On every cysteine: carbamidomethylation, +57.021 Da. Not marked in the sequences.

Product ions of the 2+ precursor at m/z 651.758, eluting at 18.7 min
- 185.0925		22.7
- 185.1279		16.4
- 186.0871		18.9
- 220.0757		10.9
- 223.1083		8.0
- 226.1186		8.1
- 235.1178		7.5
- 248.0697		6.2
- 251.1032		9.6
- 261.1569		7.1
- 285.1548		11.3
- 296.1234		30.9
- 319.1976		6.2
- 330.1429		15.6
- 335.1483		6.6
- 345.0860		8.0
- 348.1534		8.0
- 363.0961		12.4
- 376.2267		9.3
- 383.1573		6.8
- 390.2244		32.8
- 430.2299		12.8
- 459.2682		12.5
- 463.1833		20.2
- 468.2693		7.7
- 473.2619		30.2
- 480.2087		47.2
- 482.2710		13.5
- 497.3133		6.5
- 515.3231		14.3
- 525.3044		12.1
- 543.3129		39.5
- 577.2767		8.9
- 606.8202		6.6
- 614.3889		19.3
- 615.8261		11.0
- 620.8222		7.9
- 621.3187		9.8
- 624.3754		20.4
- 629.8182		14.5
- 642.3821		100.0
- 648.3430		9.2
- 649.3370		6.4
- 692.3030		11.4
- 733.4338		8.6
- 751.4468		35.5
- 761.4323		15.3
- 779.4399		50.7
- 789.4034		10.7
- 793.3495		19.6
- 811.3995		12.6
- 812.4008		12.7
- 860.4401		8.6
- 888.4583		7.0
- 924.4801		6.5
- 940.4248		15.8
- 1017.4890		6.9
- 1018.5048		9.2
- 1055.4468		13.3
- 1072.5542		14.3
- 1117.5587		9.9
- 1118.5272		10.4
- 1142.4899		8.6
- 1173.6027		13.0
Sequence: CSDFTDEICR (confidence 90%)
Molecular formula: C51H79N15O21S2; Matched intensity: 11%; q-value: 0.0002; Neutral mass: 1301.501 Da; Order taken from the database: C1-S2, E7-I8, C9-R10
Peak annotations: 335.1483 (y2+ +CR); 577.2767 (y4+ +EI); 692.3030 (y5+ +D); 793.3495 (y6+ +T); 940.4248 (y7+ +F); 1055.4468 (y8+ +D); 248.0697 (b2+ +CS); 363.0961 (b3+ +D); 345.0860 (b3-H2O+); 220.0757 (a2+)

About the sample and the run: Sample: Mustela nigripes. The protein sample was treated with trypsin for digestion.